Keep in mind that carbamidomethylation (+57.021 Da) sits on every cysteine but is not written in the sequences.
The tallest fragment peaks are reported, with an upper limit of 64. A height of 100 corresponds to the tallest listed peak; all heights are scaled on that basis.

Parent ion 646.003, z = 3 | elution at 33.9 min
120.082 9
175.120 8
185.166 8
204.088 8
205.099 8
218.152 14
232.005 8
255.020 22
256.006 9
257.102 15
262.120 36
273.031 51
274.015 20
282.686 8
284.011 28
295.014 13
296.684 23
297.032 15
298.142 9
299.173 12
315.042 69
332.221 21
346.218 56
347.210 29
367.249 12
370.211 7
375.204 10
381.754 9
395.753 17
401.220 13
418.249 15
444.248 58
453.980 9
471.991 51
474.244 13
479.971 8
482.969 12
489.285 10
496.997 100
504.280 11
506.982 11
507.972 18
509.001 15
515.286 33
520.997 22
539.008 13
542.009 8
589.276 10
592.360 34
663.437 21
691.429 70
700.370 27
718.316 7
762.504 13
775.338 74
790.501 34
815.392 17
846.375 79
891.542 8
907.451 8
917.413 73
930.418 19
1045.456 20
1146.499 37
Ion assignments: 175.120 is b3-H2O^2+ | 218.152 is y2 | 296.684 is b5^2+ | 298.142 is internal APE | 346.218 is b6^2+ | 367.249 is b3 | 395.753 is b7^2+ | 444.248 is y4 | 515.286 is y5 | 592.360 is b5 | 663.437 is a6 | 691.429 is b6 | 700.370 is y7 | 762.504 is a7 | 790.501 is b7 | 815.392 is y8 | 891.542 is b8 | 930.418 is y9 | 1045.456 is y10 | 1146.499 is y11
Top hit: PLRPQVVTDDDGQAPEAK (prob. 0.99)
Modifications: none | Molecular formula: C82H134N24O30 | Theoretical neutral mass: 1934.9698 Da | Share of listed intensity explained: 35% | Backbone bonds with an ion: 11 of 17 | Precursor neutral mass: 1934.987 Da | Residues whose order the peaks leave open: P1-R3, P4-Q5, G12-Q13, P15-E16, A17-K18

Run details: Source species: Homo sapiens. Digested with trypsin. Note that fragmentation was by HCD.